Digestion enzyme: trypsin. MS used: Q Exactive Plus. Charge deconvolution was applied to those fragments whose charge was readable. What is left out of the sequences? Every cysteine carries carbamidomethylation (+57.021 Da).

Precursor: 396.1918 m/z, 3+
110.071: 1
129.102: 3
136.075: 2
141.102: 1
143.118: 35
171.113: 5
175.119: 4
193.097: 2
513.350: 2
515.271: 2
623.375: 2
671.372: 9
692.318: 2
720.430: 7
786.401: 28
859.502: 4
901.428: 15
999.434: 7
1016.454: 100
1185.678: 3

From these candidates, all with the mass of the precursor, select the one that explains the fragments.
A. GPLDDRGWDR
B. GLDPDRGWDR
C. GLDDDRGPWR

C
The b and y ion matches total 1 for A, 4 for B and 7 for C.

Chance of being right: 0.99
Peak annotations: 143.118 = a2, 171.113 = b2, 175.119 = y1, 515.271 = y4, 671.372 = y5, 786.401 = y6, 901.428 = y7, 999.434 = y8-NH3, 1016.454 = y8